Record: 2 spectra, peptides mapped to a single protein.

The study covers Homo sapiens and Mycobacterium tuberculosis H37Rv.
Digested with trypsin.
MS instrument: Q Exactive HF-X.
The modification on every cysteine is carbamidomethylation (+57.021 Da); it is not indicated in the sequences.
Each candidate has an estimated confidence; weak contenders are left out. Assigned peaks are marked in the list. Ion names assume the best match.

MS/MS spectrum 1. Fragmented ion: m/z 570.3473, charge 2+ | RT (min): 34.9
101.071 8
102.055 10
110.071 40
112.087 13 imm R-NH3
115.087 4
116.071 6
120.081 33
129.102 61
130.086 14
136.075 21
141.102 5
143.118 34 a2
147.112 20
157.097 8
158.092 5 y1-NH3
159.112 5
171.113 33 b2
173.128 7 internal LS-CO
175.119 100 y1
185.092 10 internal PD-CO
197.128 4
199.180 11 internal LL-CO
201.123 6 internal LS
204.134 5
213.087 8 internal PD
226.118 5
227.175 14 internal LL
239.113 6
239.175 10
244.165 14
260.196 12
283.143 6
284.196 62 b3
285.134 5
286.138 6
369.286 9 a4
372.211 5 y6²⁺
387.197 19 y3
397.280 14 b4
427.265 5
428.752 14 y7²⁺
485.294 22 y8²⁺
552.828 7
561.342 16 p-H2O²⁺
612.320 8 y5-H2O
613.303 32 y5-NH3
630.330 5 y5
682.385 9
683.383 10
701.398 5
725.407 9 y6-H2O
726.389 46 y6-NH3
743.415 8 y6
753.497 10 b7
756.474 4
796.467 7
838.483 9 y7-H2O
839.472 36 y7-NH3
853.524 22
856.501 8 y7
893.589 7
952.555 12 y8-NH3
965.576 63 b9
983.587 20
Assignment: GLLLLSRPDR
P(correct): 99%

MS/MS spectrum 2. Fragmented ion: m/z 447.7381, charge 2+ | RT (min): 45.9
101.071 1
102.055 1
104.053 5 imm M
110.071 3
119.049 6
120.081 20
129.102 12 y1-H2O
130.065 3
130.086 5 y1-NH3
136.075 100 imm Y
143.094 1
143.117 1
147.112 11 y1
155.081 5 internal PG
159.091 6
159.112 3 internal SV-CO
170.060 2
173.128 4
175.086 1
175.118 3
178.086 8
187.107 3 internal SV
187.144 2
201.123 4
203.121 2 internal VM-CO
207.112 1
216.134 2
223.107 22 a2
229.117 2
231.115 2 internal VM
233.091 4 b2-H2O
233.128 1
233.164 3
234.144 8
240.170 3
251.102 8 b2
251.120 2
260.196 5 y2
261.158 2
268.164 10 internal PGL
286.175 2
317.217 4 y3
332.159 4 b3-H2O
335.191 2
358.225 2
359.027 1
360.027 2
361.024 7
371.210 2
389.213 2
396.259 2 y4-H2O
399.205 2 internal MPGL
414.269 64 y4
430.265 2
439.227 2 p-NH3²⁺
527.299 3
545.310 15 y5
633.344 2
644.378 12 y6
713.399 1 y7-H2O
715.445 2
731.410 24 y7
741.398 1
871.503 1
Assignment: YSVMPGLK
P(correct): 90%

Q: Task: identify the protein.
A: Inter-alpha-trypsin inhibitor heavy chain H4 (ITIH4, Q3T052, Bos taurus).

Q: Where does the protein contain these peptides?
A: YSVMPGLK (805-812), GLLLLSRPDR (819-828).

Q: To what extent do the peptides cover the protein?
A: 2% coverage, from 18 of 916 residues.